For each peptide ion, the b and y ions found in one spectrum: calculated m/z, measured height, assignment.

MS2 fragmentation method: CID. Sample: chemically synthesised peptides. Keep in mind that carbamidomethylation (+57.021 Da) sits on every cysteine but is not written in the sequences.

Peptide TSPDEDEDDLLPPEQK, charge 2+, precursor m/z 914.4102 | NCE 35
598.320: 1.00 = y5
1230.501: 0.48 = b11
820.370: 0.40 = y14(2+)
470.261: 0.07 = y8(2+)
711.404: 0.05 = y6
1117.417: 0.03 = b10
501.267: 0.03 = y4
1183.584: 0.02 = y10
889.306: 0.02 = b8
1298.611: 0.02 = y11
939.515: 0.02 = y8
824.488: 0.02 = y7
1054.542: 0.01 = y9
1553.649: 0.01 = b14
1327.554: 0.01 = b12
774.279: 0.01 = b7
1004.333: 0.01 = b9
863.886: 0.01 = y15(2+)
1427.654: 0.01 = y12
714.330: 0.01 = y12(2+)
645.236: 0.01 = b6
404.214: 0.01 = y3
1681.708: 0.01 = b15
530.209: 0.01 = b5
275.171: 0.01 = y2
1542.681: 0.01 = y13
1639.733: 0.01 = y14
771.844: 0.01 = y13(2+)
401.167: 0.01 = b4
649.809: 0.01 = y11(2+)
286.140: 0.01 = b3
592.296: 0.01 = y10(2+)

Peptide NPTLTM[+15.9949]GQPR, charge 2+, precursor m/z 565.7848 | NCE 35
705.335: 1.00 = y6
272.172: 0.70 = y2
508.763: 0.61 = y9(2+)
859.398: 0.46 = b8
818.419: 0.40 = y7
457.252: 0.30 = y4
460.237: 0.26 = y8(2+)
604.287: 0.23 = y5
919.467: 0.17 = y8
212.103: 0.13 = b2
426.235: 0.10 = b4
400.230: 0.09 = y3
527.282: 0.09 = b5
674.318: 0.09 = b6
353.171: 0.09 = y6(2+)
313.151: 0.07 = b3
731.339: 0.05 = b7
175.119: 0.04 = y1
956.451: 0.01 = b9
1016.519: 0.01 = y9

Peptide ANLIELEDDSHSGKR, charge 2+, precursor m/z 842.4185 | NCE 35
671.358: 1.00 = y6
1030.455: 0.91 = y9
786.385: 0.87 = y7
1272.582: 0.79 = y11
1143.539: 0.72 = y10
901.412: 0.62 = y8
749.878: 0.52 = y13(2+)
1509.718: 0.30 = b14
541.298: 0.29 = b5
693.336: 0.28 = y12(2+)
299.171: 0.23 = b3
1013.479: 0.23 = b9
447.267: 0.22 = y4
636.794: 0.19 = y11(2+)
1324.602: 0.17 = b12
1385.666: 0.16 = y12
1237.570: 0.16 = b11
654.382: 0.14 = b6
360.235: 0.14 = y3
412.255: 0.14 = b4
898.452: 0.13 = b8
584.326: 0.13 = y5
783.425: 0.09 = b7
619.288: 0.08 = b11(2+)
755.363: 0.07 = b14(2+)
1381.623: 0.06 = b13
515.731: 0.04 = y9(2+)
662.804: 0.04 = b12(2+)
451.210: 0.03 = y8(2+)
303.214: 0.02 = y2
1100.511: 0.02 = b10

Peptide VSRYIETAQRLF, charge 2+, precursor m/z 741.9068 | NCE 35
602.825: 1.00 = b10(2+)
659.367: 0.59 = b11(2+)
1140.605: 0.49 = y9
748.399: 0.44 = b6
864.457: 0.37 = y7
735.415: 0.35 = y6
977.541: 0.31 = y8
920.484: 0.28 = b8
619.356: 0.24 = b5
1048.542: 0.24 = b9
343.209: 0.19 = b3
648.857: 0.17 = y10(2+)
634.367: 0.17 = y5
849.446: 0.14 = b7
692.373: 0.11 = y11(2+)
563.330: 0.11 = y4
489.274: 0.09 = y8(2+)
506.272: 0.08 = b4
435.271: 0.07 = y3
279.170: 0.04 = y2
524.775: 0.02 = b9(2+)
425.227: 0.01 = b7(2+)
368.211: 0.01 = y6(2+)
1204.643: 0.01 = b10
1317.727: 0.01 = b11

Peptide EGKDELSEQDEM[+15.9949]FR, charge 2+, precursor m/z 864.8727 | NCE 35
1057.426: 1.00 = y8
800.351: 0.49 = y13(2+)
598.265: 0.47 = y4
1170.510: 0.40 = y9
841.351: 0.39 = y6
970.393: 0.35 = y7
771.841: 0.34 = y12(2+)
1131.480: 0.32 = b10
713.292: 0.28 = y5
1299.552: 0.24 = y10
1414.579: 0.23 = y11
672.320: 0.22 = b6
559.236: 0.10 = b5
469.223: 0.10 = y3
759.352: 0.09 = b7
888.395: 0.09 = b8
1016.453: 0.08 = b9
430.193: 0.07 = b4
1260.523: 0.06 = b11
322.187: 0.05 = y2
1554.626: 0.03 = b13
315.166: 0.02 = b3
1407.558: 0.02 = b12
650.280: 0.02 = y10(2+)
630.765: 0.01 = b11(2+)
707.793: 0.01 = y11(2+)
380.180: 0.01 = b7(2+)
485.700: 0.01 = y7(2+)
585.758: 0.01 = y9(2+)
529.216: 0.01 = y8(2+)
704.283: 0.01 = b12(2+)
1542.674: 0.01 = y12

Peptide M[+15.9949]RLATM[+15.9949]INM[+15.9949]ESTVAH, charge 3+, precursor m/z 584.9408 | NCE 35
555.759: 1.00 = b9(2+)
736.348: 0.79 = b6
514.262: 0.67 = y5
425.220: 0.62 = b7(2+)
643.305: 0.62 = y6
790.340: 0.58 = y7
904.383: 0.58 = y8
452.695: 0.56 = y8(2+)
509.237: 0.52 = y9(2+)
620.280: 0.48 = b10(2+)
849.432: 0.45 = b7
368.678: 0.34 = b6(2+)
427.230: 0.30 = y4
482.241: 0.28 = b8(2+)
663.796: 0.25 = b11(2+)
488.265: 0.24 = b4
633.279: 0.22 = y11(2+)
395.674: 0.21 = y7(2+)
799.373: 0.17 = b14(2+)
1017.467: 0.15 = y9
714.320: 0.13 = b12(2+)
326.182: 0.11 = y3
227.114: 0.11 = y2
963.475: 0.11 = b8
417.228: 0.08 = b3
589.313: 0.07 = b5
763.854: 0.06 = b13(2+)
725.339: 0.05 = y13(2+)
304.144: 0.05 = b2
803.390: 0.04 = y14(2+)
209.118: 0.02 = b3(2+)
295.160: 0.01 = b5(2+)
214.119: 0.01 = y4(2+)
322.156: 0.01 = y6(2+)
1110.510: 0.01 = b9
1164.502: 0.01 = y10
1239.553: 0.01 = b10

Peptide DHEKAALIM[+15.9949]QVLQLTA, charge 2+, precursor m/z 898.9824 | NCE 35
803.935: 1.00 = b14(2+)
854.459: 0.99 = b15(2+)
747.393: 0.61 = b13(2+)
878.473: 0.42 = b8
765.389: 0.22 = b7
772.456: 0.16 = y7
841.469: 0.14 = y15(2+)
652.305: 0.13 = b6
626.821: 0.08 = b11(2+)
683.363: 0.07 = b12(2+)
382.136: 0.04 = b3
545.329: 0.04 = y5
581.268: 0.04 = b5
432.245: 0.04 = y4
510.231: 0.03 = b4
644.398: 0.02 = y6
577.287: 0.02 = b10(2+)
513.258: 0.01 = b9(2+)
708.418: 0.01 = y13(2+)
253.093: 0.01 = b2
304.187: 0.01 = y3

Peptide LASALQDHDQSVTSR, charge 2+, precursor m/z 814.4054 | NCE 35
722.345: 1.00 = y13(2+)
1044.470: 0.80 = y9
929.444: 0.75 = y8
677.358: 0.56 = y6
1172.529: 0.50 = y10
792.385: 0.46 = y7
951.453: 0.41 = b9
678.829: 0.39 = y12(2+)
643.310: 0.35 = y11(2+)
757.863: 0.24 = y14(2+)
549.299: 0.24 = y5
363.199: 0.18 = y3
1285.613: 0.16 = y11
1079.512: 0.15 = b10
836.426: 0.13 = b8
1265.612: 0.12 = b12
699.367: 0.11 = b7
456.282: 0.08 = b5
462.267: 0.07 = y4
1166.544: 0.07 = b11
586.768: 0.06 = y10(2+)
343.198: 0.06 = b4
584.340: 0.05 = b6
465.225: 0.05 = y8(2+)
1366.660: 0.04 = b13
272.160: 0.04 = b3
1443.682: 0.03 = y13
262.151: 0.03 = y2
1356.650: 0.03 = y12
1453.692: 0.03 = b14
522.739: 0.02 = y9(2+)
683.833: 0.01 = b13(2+)
727.350: 0.01 = b14(2+)
540.259: 0.01 = b10(2+)
633.310: 0.01 = b12(2+)
476.230: 0.01 = b9(2+)
418.717: 0.01 = b8(2+)
1514.719: 0.01 = y14

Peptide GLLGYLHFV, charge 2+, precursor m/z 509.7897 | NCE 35
424.737: 1.00 = y7(2+)
735.382: 0.79 = y6
848.466: 0.33 = y7
678.361: 0.21 = y5
284.197: 0.20 = b3
402.214: 0.15 = y3
341.218: 0.11 = b4
515.298: 0.10 = y4
171.113: 0.10 = b2
617.366: 0.09 = b6
754.425: 0.08 = b7
265.155: 0.06 = y2
901.493: 0.04 = b8
451.250: 0.04 = b8(2+)
504.282: 0.02 = b5
481.279: 0.02 = y8(2+)
339.684: 0.01 = y5(2+)

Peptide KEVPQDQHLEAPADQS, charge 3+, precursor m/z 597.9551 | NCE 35
779.878: 1.00 = b14(2+)
722.365: 0.83 = b13(2+)
843.908: 0.63 = b15(2+)
638.320: 0.55 = b11(2+)
697.352: 0.11 = b6
602.801: 0.11 = b10(2+)
517.225: 0.07 = y5
588.262: 0.07 = y6
686.846: 0.05 = b12(2+)
832.382: 0.04 = y15(2+)
357.213: 0.03 = b3
413.209: 0.03 = b7(2+)
234.108: 0.03 = y2
538.280: 0.03 = b9(2+)
548.257: 0.02 = y10(2+)
349.135: 0.01 = y3
349.179: 0.01 = b6(2+)
767.860: 0.01 = y14(2+)
825.410: 0.01 = b7
258.145: 0.01 = b2
1204.596: 0.01 = b10
830.389: 0.01 = y8
962.469: 0.01 = b8
484.228: 0.01 = y9(2+)
291.666: 0.01 = b5(2+)
1075.553: 0.01 = b9
1275.633: 0.01 = b11
605.770: 0.01 = y11(2+)
420.173: 0.01 = y4
717.305: 0.01 = y7
669.800: 0.01 = y12(2+)

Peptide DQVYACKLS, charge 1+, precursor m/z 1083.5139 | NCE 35
978.471: 1.00 = b8
968.487: 0.16 = y8
737.292: 0.13 = b6
865.387: 0.09 = b7
741.360: 0.08 = y6
577.262: 0.07 = b5
507.260: 0.06 = y4
578.297: 0.05 = y5
840.428: 0.04 = y7
506.225: 0.02 = b4
343.161: 0.02 = b3
347.229: 0.02 = y3

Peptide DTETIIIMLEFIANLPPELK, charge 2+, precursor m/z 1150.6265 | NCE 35
583.345: 1.00 = y5
1717.908: 0.89 = b15
881.509: 0.13 = y8
810.472: 0.11 = y7
1141.662: 0.11 = y10
696.429: 0.10 = y6
1490.781: 0.09 = b13
1419.744: 0.08 = b12
1604.824: 0.06 = b14
994.593: 0.05 = y9
1030.549: 0.05 = b9
486.292: 0.05 = y4
1306.660: 0.05 = b11
917.465: 0.04 = b8
1270.704: 0.03 = y11
1383.788: 0.03 = y12
1159.592: 0.03 = b10
978.068: 0.03 = y17(2+)
1093.113: 0.02 = y19(2+)
1042.589: 0.02 = y18(2+)
692.398: 0.02 = y12(2+)
786.424: 0.02 = b7
814.460: 0.02 = y14(2+)
673.340: 0.02 = b6
927.544: 0.02 = y16(2+)
389.239: 0.01 = y3
1514.829: 0.01 = y13
560.256: 0.01 = b5
1627.913: 0.01 = y14
1814.961: 0.01 = b16
1912.014: 0.01 = b17
447.172: 0.01 = b4
1740.997: 0.01 = y15
1854.081: 0.01 = y16
571.334: 0.01 = y10(2+)
346.124: 0.01 = b3